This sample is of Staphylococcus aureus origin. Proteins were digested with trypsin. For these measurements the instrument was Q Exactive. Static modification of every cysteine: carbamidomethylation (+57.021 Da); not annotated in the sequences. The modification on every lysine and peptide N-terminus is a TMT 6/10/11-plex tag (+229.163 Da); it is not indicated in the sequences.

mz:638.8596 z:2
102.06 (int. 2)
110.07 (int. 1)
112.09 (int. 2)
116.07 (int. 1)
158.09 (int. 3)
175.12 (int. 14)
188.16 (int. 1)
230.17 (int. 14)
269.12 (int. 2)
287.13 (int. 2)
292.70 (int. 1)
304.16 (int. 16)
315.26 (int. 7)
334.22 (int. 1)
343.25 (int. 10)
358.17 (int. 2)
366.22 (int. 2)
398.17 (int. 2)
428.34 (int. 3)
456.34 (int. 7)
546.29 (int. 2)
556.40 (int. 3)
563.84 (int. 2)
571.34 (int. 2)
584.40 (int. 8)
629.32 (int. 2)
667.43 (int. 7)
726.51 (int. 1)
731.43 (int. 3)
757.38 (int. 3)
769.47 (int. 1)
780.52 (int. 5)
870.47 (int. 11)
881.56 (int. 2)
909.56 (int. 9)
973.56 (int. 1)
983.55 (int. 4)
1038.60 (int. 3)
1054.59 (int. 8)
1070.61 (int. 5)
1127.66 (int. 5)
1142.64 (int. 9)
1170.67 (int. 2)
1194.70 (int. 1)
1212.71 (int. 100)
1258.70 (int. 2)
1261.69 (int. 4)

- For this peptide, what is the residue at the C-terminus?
  Arginine (R).

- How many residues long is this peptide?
  Number of residues: 8.

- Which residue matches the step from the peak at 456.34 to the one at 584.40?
  Peak-to-peak difference 128.06; matches glutamine (Q), residue mass 128.06.

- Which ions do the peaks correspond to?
  304.16: y(2), 175.12: y(1), 230.17: whole tag, 870.47: y(7)-CH4SO, 343.25: b(1), 909.56: b(6)-CH4SO, 584.40: b(3), 315.26: a(1), 667.43: b(4)-CH4SO, 456.34: b(2), 780.52: b(5)-CH4SO, 757.38: y(6)-CH4SO, 428.34: a(2), 556.40: a(3), 1038.60: b(7)-CH4SO, 158.09: y(1)-NH3, 731.43: b(4), 287.13: y(2)-NH3, 102.06: imm. E, 546.29: y(4), 629.32: y(5)-CH4SO, 112.09: imm. R-NH3, 973.56: b(6)

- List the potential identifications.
  #1 IIQM(ox)LEER | 99%

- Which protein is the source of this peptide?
  Global transcriptional regulator CodY (codY, P63843), residues 62 to 69.

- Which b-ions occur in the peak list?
  b1, b2, b3, b4 and b6.